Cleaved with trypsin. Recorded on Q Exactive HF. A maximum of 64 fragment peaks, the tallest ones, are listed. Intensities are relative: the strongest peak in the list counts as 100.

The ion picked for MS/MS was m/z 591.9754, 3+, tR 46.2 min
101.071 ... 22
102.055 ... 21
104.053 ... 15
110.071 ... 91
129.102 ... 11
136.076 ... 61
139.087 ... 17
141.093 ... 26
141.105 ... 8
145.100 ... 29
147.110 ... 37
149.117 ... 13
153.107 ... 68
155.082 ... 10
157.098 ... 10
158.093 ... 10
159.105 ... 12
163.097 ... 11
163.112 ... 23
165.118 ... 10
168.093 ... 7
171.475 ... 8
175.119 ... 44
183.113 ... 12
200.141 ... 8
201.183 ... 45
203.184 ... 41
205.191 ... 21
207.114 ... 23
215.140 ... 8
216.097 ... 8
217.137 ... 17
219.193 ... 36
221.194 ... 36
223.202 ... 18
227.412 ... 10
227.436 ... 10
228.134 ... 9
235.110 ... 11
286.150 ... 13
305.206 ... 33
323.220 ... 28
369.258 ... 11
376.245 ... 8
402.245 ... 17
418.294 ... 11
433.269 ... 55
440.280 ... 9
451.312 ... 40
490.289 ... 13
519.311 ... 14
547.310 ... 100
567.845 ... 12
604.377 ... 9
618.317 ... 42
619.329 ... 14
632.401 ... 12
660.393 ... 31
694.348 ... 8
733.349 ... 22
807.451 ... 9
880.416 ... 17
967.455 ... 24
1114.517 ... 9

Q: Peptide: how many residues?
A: Peptide length = 12 residues.

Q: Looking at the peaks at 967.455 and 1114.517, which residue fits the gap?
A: The distance between the peaks is 147.062, which fits the residue mass of phenylalanine (F), 147.068.

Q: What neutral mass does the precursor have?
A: 1772.904 Da, obtained as 3 × (m/z − 1.00728).

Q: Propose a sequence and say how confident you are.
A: (itraq8)-QNLFSFDSEVQR
Probability correct: 99%
Other contenders: none

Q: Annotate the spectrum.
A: 101.071 [Q immonium] | 102.055 [E immonium] | 158.093 [y1-17] | 175.119 [y1] | 286.150 [y2-17] | 402.245 [y3] | 433.269 [b1] | 519.311 [a2] | 547.310 [b2] | 618.317 [y5] | 632.401 [a3] | 660.393 [b3] | 733.349 [y6] | 807.451 [b4] | 880.416 [y7] | 967.455 [y8] | 1114.517 [y9]

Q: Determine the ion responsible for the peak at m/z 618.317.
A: The peak at m/z 618.317 is the ion y5, which here means the last 5 residues (SEVQR), charge 1+.

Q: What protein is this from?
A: Dedicator of cytokinesis 11 (DOCK11, A0A452G056), residues 335 to 346.